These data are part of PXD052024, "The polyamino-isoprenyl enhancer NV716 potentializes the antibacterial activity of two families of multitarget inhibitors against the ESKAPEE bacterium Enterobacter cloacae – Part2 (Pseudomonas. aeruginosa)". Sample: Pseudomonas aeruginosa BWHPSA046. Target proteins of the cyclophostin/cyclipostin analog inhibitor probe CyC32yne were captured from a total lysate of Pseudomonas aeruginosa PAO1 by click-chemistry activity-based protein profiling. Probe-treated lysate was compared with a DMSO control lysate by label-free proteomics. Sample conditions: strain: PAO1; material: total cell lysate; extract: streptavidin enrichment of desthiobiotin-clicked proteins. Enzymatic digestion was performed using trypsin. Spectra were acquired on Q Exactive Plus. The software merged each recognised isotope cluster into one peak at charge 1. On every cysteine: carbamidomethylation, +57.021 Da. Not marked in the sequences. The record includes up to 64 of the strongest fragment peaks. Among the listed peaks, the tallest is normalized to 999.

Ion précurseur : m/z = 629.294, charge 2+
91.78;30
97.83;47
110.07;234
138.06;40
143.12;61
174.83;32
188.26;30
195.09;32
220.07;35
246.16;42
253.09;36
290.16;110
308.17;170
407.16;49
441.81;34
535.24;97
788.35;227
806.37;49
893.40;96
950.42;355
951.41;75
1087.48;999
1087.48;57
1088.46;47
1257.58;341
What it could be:
#1 AVHGSDSEASAAR (highly likely)
Mods: none | Calculated mass: 1256.5745 Da | Bonds covered: 5 of 12 | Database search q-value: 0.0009 | Precursor neutral mass: 1256.573 Da | Order taken from the database: A1-V2, D6-A11, A12-R13
Identified fragments: 1087.48: y11; 950.42: y10; 1257.58: parent; 110.07: imm. H; 788.35: y8-H2O; 308.17: b3; 290.16: b3-H2O; 535.24: y11-H2O^2; 893.40: y9; 143.12: a2; 806.37: y8; 246.16: y2; 195.09: internal HG